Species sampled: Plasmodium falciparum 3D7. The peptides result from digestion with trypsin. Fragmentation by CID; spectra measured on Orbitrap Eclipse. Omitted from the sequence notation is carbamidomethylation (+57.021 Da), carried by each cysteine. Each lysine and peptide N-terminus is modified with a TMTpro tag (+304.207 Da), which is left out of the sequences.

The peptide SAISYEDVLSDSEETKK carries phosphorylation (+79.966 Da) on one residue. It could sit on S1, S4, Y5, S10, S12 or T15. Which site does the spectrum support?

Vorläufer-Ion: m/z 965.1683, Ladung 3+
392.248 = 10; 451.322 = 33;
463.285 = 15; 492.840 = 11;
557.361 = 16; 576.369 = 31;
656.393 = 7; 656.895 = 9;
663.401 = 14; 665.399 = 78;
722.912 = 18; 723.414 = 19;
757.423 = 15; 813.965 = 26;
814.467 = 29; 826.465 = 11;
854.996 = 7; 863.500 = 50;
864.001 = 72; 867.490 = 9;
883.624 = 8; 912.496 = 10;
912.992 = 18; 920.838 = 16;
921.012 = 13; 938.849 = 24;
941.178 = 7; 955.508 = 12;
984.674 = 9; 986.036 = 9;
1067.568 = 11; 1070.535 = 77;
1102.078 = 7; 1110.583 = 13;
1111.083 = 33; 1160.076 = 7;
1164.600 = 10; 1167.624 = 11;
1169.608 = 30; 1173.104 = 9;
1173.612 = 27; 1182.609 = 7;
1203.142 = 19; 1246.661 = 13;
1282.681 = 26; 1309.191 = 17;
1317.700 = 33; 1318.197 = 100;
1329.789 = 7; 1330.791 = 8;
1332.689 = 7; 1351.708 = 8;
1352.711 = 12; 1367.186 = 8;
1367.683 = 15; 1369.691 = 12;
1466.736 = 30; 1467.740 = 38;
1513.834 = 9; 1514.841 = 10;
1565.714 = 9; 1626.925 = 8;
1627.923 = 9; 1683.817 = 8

S10 fits y6^2 at 665.399, y7^2 at 722.912 and y6 at 1329.789; the alternative, S12, fails to. The ion evidence from b7 at 1070.535, b8 at 1169.608 and b9 at 1282.681 matches a modified S10 and not a modification on Y5. S10 accounts for y4^2 at 557.361, y6^2 at 665.399 and y7^2 at 722.912, which T15 cannot do. The position is S10, as in SAISYEDVLS(ph)DSEETKK.

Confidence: firm
Annotated peaks: 451.322 = y1 | 883.624 = y2 | 984.674 = y3 | 492.840 = y3^2 | 557.361 = y4^2 | 1329.789 = y6 | 665.399 = y6^2 | 722.912 = y7^2 | 912.496 = y10^2 | 392.248 = b1 | 463.285 = b2 | 576.369 = b3 | 663.401 = b4 | 826.465 = b5 | 955.508 = b6 | 1070.535 = b7 | 1169.608 = b8 | 1282.681 = b9 | 656.393 = y6-H2O^2 | 1513.834 = y8-H3PO4 | 757.423 = y8-H3PO4^2 | 1626.925 = y9-H3PO4 | 813.965 = y9-H3PO4^2 | 863.500 = y10-H3PO4^2 | 921.012 = y11-H3PO4^2 | 1110.583 = y14-H3PO4^2 | 1351.708 = b10-H3PO4 | 1466.736 = b11-H3PO4 | 1173.104 = b16-H3PO4^2 | 656.895 = y6-H2O^2 isotope | 723.414 = y7^2 isotope | 814.467 = y9-H3PO4^2 isotope | 864.001 = y10-H3PO4^2 isotope | 912.992 = y10^2 isotope | 1111.083 = y14-H3PO4^2 isotope | 1330.791 = y6 isotope | 1352.711 = b10-H3PO4 isotope | 1467.740 = b11-H3PO4 isotope | 1514.841 = y8-H3PO4 isotope | 1627.923 = y9-H3PO4 isotope